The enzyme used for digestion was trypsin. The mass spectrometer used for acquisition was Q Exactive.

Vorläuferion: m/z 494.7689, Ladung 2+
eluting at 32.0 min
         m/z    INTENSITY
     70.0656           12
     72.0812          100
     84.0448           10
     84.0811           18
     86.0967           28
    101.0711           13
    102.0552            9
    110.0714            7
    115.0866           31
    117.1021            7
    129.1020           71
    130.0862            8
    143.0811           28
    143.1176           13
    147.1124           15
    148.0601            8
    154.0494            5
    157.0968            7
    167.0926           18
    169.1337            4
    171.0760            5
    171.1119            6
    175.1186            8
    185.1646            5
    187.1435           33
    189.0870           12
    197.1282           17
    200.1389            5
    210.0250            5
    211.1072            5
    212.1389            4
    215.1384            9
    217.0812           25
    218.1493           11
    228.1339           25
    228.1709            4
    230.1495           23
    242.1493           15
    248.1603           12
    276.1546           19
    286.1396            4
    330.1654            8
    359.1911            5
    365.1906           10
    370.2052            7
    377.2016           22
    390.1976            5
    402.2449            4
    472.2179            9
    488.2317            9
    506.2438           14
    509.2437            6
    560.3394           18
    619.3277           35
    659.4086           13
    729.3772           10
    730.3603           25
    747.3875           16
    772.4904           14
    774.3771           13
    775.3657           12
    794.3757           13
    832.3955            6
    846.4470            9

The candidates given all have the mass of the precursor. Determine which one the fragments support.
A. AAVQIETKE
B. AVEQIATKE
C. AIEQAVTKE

A
Matched b and y ions per candidate: 10 for A, 4 for B and 3 for C.

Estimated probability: 99%
Labelled peaks: {"72.0812": "immonium V", "619.3277": "y5", "115.0866": "a2", "143.0811": "b2", "86.0967": "immonium L/I", "228.1339": "int. VQ", "730.3603": "y6-NH3", "230.1495": "int. TK", "377.2016": "y3", "276.1546": "y2", "84.0811": "immonium K-NH3", "747.3875": "y6", "242.1493": "b3", "506.2438": "y4", "143.1176": "int. AV-CO", "101.0711": "immonium Q", "84.0448": "immonium E-H2O", "365.1906": "y6-H2O 2+", "729.3772": "y6-H2O", "102.0552": "immonium E", "488.2317": "y4-H2O", "846.4470": "y7", "148.0601": "y1", "370.2052": "b4", "171.1119": "int. AV", "359.1911": "y3-H2O", "200.1389": "int. VQ-CO", "212.1389": "int. TK-H2O"}